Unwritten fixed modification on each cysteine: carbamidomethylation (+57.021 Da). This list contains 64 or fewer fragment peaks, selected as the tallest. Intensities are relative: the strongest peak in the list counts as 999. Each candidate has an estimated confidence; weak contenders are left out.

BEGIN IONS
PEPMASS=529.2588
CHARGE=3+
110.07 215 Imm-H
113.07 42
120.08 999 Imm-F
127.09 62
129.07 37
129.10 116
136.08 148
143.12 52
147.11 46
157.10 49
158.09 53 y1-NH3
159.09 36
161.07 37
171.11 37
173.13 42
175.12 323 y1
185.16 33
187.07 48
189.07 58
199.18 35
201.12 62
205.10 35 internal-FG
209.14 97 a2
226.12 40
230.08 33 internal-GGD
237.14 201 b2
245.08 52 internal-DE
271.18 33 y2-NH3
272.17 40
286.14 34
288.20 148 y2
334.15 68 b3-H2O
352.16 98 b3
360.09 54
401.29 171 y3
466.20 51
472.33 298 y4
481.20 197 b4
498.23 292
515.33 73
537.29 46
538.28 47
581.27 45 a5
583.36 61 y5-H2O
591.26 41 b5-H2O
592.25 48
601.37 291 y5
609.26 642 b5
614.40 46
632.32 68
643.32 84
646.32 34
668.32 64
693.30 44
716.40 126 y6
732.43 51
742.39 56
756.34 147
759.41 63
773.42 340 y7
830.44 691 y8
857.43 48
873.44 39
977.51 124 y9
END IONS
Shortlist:
1) HVDEQFGGDEALLR | 99%
Error: +0.8 ppm; Explained intensity: 69%; Order not shown by the fragments: H1-V2

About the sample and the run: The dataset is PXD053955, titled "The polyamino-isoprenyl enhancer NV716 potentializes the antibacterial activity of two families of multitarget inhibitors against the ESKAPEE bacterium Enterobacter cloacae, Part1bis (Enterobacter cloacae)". The biological material was derived from Enterobacter cloacae. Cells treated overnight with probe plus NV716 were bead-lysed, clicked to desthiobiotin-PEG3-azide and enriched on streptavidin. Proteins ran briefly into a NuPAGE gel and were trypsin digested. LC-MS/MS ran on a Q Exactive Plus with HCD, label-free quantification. Experimental condition: strain: ATCC 23355; material: cell lysate; extract: streptavidin enrichment of click-labelled proteins. Enzymatic digestion was performed using trypsin. Source instrument: Q Exactive Plus. Peaks come from MaxQuant's processed lists, in which most multiply charged fragments are given as 1+.